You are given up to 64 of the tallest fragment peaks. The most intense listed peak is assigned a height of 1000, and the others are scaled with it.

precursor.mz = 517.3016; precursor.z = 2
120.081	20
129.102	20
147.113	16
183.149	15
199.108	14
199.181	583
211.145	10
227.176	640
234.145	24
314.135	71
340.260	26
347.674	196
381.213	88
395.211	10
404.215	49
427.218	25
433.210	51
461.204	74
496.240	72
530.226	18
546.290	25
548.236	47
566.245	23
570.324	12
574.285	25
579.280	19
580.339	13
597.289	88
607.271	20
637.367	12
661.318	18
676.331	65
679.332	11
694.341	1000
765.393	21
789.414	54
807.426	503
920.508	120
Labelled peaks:
imm F	120.081
y1-H2O	129.102
y1	147.113
int LP-CO	183.149
int PT	199.108
a2	199.181
int LP	211.145
b2	227.176
y2	234.145
int PTD	314.135
b3	340.260
y6(2+)	347.674
y3	381.213
y7-H2O(2+)	395.211
y7(2+)	404.215
int LPTD	427.218
int PTDF	461.204
y4	496.240
int PTDFS	548.236
y5-H2O	579.280
y5	597.289
y6-H2O	676.331
y6	694.341
y7-H2O	789.414
y7	807.426
y8	920.508
Ranking:
1. ILLPTDFSK - 0.99
Mods: none
Intensity explained: 94%
Cleavages seen: 8 of 8
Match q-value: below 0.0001
Source protein: UspA domain-containing protein (Celly_3057, F0RDD2)
Protein positions: 5-13
Organism: Cellulophaga lytica
Observed mass: 1032.589 Da
Stretches of unproven order: none

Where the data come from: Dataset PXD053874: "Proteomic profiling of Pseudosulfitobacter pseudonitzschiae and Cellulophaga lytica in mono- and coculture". The study covers Cellulophaga lytica and Pseudosulfitobacter pseudonitzschiae. Experimental condition: material: cells from agar colonies; medium: RMAR agar (1.2% agar). Protein digestion was performed with trypsin. Acquisition: HCD on Orbitrap Exploris 480.